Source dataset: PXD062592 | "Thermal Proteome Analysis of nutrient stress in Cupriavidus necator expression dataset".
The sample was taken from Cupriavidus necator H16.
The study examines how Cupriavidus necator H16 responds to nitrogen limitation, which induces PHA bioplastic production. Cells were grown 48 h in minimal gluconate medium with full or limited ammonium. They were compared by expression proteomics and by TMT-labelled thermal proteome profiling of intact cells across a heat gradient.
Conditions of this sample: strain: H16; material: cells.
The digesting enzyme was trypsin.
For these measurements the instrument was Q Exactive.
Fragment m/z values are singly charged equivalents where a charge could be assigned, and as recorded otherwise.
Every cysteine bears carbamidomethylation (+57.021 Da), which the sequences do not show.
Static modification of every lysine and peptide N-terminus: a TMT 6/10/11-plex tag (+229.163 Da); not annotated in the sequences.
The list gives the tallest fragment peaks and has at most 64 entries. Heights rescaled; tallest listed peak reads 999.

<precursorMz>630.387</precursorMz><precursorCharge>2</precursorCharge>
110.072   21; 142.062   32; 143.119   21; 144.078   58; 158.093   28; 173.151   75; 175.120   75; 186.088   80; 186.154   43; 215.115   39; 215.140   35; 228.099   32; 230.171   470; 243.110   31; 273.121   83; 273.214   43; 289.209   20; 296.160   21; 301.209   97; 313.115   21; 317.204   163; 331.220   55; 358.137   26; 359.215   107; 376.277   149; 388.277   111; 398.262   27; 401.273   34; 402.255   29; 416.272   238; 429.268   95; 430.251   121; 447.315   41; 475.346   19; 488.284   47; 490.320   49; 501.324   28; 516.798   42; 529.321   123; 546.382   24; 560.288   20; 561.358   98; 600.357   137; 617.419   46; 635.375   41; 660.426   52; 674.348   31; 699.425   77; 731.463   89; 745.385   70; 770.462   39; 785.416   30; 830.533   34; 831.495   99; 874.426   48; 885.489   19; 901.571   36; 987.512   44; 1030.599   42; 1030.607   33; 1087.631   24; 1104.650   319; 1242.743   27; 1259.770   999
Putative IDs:
* Q[Deamidated]AVAVANK (confidence 99%)
Modifications: deamidation on Q1; Chemical formula: C50[13C]8H100N12[15N]2O16; Intensity explained: 51%; Bonds covered: 7 of 7; Protein: ABC-type transporter, periplasmic component: HAAT family (livK1, Q0K8G3); Stretches of unproven order: none
Fragment matches: whole tag 230.171 | a1 331.220 | b1 359.215 | y1 376.277 | a2 402.255 | b2 430.251 | y2 490.320 | a3 501.324 | b3 529.321 | y3 561.358 | b4 600.357 | y4 660.426 | b5 699.425 | y5 731.463 | b6 770.462 | y6 830.533 | y7 901.571 | parent 1259.770